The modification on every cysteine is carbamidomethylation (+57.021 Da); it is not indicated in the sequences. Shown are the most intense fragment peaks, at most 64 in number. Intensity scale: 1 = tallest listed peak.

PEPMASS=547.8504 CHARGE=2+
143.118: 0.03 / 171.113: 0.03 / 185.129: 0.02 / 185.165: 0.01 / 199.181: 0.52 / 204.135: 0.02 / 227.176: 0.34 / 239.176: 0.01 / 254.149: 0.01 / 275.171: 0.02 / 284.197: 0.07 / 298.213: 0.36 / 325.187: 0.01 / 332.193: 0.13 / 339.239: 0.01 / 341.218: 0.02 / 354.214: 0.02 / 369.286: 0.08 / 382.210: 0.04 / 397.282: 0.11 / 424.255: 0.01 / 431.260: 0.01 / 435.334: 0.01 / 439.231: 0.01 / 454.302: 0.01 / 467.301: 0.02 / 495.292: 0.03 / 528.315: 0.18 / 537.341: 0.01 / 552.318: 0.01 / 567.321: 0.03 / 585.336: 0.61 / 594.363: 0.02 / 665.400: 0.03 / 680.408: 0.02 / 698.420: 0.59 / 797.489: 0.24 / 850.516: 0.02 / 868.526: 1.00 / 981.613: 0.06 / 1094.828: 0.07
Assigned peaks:
* 868.526 = y10
* 585.336 = y7
* 698.420 = y8
* 199.181 = a2
* 298.213 = b3
* 227.176 = b2
* 797.489 = y9
* 528.315 = y6
* 332.193 = y4
* 397.282 = b4
* 369.286 = a4
* 284.197 = IAV internal
* 981.613 = y11
* 382.210 = PVGAG internal
* 143.118 = AV-CO internal
* 171.113 = AV internal
* 275.171 = y3
* 185.129 = IA internal
* 204.135 = y2
* 341.218 = AVIG internal
* 254.149 = GPV internal
* 325.187 = PVGA internal
* 431.260 = y5
ID: IIAVIGPVGAGK
Estimated confidence: 99%
Modifications: none
Calculated monoisotopic mass: 1093.6859 Da
Mass error: +0.3 ppm
Matched intensity: 93%
Bonds covered: 10 of 11
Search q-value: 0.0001
Neutral mass: 1093.686 Da
Residues whose order the peaks leave open: G11-K12

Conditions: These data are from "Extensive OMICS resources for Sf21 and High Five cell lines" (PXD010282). Organisms in this study: Spodoptera frugiperda and Trichoplusia ni. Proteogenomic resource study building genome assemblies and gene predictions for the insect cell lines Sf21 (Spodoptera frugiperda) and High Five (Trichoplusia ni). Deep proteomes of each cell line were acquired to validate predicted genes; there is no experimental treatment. Sample conditions: strain: High Five; material: cells; extract: tryptic peptides, high pH reversed-phase prefractionated; method: MaxQuant Andromeda peak list, HCD FTMS. enzyme=trypsin. Fragment m/z values are singly charged equivalents where a charge could be assigned, and as recorded otherwise.